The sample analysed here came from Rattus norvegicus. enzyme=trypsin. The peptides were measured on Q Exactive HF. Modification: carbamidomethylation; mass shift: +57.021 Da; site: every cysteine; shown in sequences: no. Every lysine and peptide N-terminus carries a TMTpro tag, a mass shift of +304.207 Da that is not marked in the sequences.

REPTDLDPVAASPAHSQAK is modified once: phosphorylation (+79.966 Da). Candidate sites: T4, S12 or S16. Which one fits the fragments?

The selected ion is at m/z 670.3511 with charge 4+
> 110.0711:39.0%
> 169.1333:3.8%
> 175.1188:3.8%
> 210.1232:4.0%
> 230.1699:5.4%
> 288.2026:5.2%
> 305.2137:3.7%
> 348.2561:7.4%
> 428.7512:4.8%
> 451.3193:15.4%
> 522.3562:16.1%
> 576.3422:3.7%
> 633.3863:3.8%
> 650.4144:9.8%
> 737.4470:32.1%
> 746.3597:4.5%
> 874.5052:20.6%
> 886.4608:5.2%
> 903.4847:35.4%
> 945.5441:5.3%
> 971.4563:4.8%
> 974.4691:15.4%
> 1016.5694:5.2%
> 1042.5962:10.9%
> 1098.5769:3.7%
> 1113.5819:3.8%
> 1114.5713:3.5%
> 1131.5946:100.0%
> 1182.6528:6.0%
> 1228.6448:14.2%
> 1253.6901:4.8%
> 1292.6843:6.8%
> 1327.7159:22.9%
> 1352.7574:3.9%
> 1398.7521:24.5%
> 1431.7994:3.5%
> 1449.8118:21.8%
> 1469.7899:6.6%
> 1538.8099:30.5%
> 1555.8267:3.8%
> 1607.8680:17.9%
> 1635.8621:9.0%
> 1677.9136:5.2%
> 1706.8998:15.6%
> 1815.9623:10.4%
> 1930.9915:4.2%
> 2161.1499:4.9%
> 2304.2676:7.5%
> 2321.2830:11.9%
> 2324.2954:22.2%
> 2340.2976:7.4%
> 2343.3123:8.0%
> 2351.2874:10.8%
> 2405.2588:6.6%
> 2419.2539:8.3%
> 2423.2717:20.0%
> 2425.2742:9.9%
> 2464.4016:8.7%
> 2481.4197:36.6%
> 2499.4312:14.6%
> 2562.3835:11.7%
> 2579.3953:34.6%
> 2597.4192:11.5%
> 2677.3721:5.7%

Supporting ion data: y4 at 737.4470, y5 at 874.5052 and y7 at 1042.5962. Fit: S12, not S16. Supporting ion data: b5 at 903.4847, b7 at 1131.5946 and b10 at 1398.7521. Fit: S12, not T4. The modification is assigned to S12: REPTDLDPVAAS[Phospho]PAHSQAK.

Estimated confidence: 99%
Peak assignments: 1131.59 = b7, 110.07 = H immonium, 903.48 = b5, 737.45 = y4, 1538.81 = b12-H3PO4, 1398.75 = b10, 1327.72 = b9, 1449.81 = y12-H3PO4, 874.51 = y5, 522.36 = y2, 1706.90 = b14-H3PO4, 451.32 = y1, 1228.64 = b8, 1042.60 = y7, 650.41 = y3, 1635.86 = b13-H3PO4, 1469.79 = b11, 1182.65 = y9-H3PO4, 945.54 = y6, 886.46 = b5-NH3, 1016.57 = b6, 1677.91 = y14-H3PO4, 1253.69 = y10-H3PO4, 428.75 = y5-H2O²⁺, 1930.99 = b16-H3PO4, 1352.76 = y11-H3PO4, 1113.58 = b7-H2O, 633.39 = y3-NH3, 305.21 = intact tag, 1114.57 = b7-NH3